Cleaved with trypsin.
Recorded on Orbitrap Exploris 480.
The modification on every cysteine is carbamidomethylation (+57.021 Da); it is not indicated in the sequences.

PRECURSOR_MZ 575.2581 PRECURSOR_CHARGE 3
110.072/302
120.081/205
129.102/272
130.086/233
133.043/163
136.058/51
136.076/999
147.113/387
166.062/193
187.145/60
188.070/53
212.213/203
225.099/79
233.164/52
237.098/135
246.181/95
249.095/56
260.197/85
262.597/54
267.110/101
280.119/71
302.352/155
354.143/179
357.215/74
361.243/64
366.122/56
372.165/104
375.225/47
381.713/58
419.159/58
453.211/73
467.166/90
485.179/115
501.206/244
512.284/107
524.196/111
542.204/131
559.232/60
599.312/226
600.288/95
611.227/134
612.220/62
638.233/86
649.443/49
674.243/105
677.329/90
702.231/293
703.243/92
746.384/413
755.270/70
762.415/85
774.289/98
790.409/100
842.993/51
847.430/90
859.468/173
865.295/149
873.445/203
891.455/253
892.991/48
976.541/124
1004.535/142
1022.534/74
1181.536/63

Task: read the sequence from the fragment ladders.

For the precursor at m/z 575.2581 in charge state 3+, the neutral mass is 1722.752 Da.

y series, read from the C-terminus, starting from water plus a proton (19.018):
y1 147.113: +128.095 = K
y2 246.181: +99.068 = V
y3 375.225: +129.044 = E
y4 512.284: +137.059 = H
y5 599.312: +87.028 = S
y6 746.384: +147.072 = F
y7 859.468: +113.084 = L/I
y8 1022.534: +163.066 = Y
Last y ion to whole peptide (MH+): 701.23 = a gap, left open

b series, read from the N-terminus, beginning at a proton (1.007):
b1 166.062: +165.055 = H with the terminal +27.99
b2 237.098: +71.036 = A
b4 485.179: +248.081 = maybe M(+15.99) + T; order not shown
b5 542.204: +57.025 = G
b6 702.231: +160.027 = C(+57.02)
b7 865.295: +163.064 = Y

These singly charged ions give only part of the sequence: [Formyl]-HA(248.081 Da)GCYLFSHEVK. Each L may be isoleucine.

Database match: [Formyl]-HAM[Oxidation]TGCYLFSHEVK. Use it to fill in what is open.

248.081: M[Oxidation]T, 248.083 by calculation
Its calculated mass is 1722.749 Da, and the precursor gives 1722.752.

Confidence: 85%
Peak identities: 136.076 [Y immonium], 746.384 [y6], 147.113 [y1], 110.072 [H immonium], 702.231 [b6], 129.102 [y1-H2O], 501.206 [int. FSHE], 130.086 [y1-NH3], 599.312 [y5], 120.081 [F immonium], 166.062 [b1], 354.143 [int. SHE], 859.468 [y7], 133.043 [C(cam) immonium], 865.295 [b7], 1004.535 [y8-H2O], 237.098 [b2], 542.204 [b5], 485.179 [b4], 524.196 [b5-H2O], 512.284 [y4], 674.243 [a6], 372.165 [int. FSH], 267.110 [int. HE], 246.181 [y2], 467.166 [b4-H2O], 638.233 [b6-CH4SO], 225.099 [int. SH], 357.215 [y3-H2O], 1022.534 [y8], 453.211 [int. SHEV], 366.122 [b3-H2O], 262.597 [b5-H2O++], 375.225 [y3]